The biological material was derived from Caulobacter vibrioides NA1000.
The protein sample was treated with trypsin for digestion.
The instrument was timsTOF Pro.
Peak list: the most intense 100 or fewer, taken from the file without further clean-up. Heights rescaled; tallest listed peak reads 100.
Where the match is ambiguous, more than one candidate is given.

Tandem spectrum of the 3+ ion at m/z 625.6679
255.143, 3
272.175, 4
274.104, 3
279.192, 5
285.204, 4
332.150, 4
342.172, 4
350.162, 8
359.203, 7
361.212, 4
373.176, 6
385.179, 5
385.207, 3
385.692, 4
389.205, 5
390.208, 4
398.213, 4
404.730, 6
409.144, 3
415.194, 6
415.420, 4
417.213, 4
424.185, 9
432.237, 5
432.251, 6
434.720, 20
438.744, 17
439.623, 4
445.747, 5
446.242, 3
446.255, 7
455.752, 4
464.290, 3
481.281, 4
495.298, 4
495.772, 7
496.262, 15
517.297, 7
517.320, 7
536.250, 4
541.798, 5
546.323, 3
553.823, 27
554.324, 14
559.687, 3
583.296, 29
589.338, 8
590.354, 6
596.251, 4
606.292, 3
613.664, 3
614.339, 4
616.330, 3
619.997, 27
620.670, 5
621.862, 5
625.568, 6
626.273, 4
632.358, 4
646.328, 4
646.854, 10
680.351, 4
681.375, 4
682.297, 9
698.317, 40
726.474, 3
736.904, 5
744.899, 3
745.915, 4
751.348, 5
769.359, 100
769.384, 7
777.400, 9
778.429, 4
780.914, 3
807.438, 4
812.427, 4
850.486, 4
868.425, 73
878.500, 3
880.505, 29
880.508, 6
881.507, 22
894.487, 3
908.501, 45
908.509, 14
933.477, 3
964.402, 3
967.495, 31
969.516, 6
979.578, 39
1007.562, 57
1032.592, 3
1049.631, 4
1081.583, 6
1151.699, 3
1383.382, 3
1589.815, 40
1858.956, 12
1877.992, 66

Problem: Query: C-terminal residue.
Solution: It is arginine (R).

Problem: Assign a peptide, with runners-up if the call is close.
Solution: KRPYYSIVVADSHSPR (0.98)

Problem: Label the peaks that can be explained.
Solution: 769.359 is y7, 868.425 is y8, 1007.562 is b8, 908.501 is b7, 698.317 is y6, 979.578 is a8, 967.495 is y9, 583.296 is y5, 880.505 is a7, 619.997 is prec-NH3^3, 553.823 is b9^2, 881.507 is a7 iso1, 434.720 is y8^2, 496.262 is y4, 554.324 is b9^2 iso1, 646.854 is b11^2, 777.400 is b6-H2O, 424.185 is internal PYY, 589.338 is b10^2, 359.203 is y3, 495.772 is b8-NH3^2, 385.179 is y7^2, 751.348 is y7-H2O, 389.205 is b6-H2O^2, 445.747 is b7-H2O^2, 398.213 is b6^2, 681.375 is b12-H2O^2, 272.175 is y2, 285.204 is b2, 342.172 is y3-NH3, 446.242 is b7-NH3^2, 255.143 is y2-NH3, 385.207 is internal VVAD, 274.104 is internal ADS

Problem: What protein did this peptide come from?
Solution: Small ribosomal subunit protein bS16 (rpsP, B8GVS9), residues 13 to 28.

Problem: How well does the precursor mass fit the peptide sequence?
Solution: Theoretical m/z 625.6672; mass error +1.1 ppm.